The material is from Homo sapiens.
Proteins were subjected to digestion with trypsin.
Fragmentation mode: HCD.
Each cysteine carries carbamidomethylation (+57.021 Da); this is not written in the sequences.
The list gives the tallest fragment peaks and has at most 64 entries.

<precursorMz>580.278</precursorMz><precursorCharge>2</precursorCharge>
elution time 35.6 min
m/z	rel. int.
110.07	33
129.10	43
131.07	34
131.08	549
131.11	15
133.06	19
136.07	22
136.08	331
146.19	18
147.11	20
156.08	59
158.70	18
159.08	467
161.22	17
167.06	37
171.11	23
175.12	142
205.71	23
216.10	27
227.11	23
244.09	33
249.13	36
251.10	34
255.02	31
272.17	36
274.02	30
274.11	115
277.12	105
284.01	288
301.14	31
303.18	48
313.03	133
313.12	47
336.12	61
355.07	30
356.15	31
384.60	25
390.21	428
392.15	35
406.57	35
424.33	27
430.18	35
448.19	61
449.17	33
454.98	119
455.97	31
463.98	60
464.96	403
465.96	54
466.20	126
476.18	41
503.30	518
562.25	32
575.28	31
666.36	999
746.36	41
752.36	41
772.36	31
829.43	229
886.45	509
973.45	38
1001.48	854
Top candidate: SAN[+0.9840]GYYLSQR (high, 99%)
PTMs: deamidation on N3; Elemental formula: C50H74N14O18; Intensity explained: 69%; Protein's organism: Homo sapiens; Neutral mass: 1158.541 Da; Residues whose order the peaks leave open: S1-A2
Assigned peaks: y(1) +R = 175.12, y(2) +Q = 303.18, y(3) +S = 390.21, y(4) +L = 503.30, y(5) +Y = 666.36, y(6) +Y = 829.43, y(7) +G = 886.45, y(8) +N[+0.9840] = 1001.48, b(2) +SA = 159.08, b(3) +N[+0.9840] = 274.11, b(4)-H2O = 313.12, b(5)-H2O = 476.18, a(2) = 131.08, internal SQ = 216.10, internal AN[+0.9840]G = 244.09, internal N[+0.9840]GY = 336.12, Imm-Y = 136.08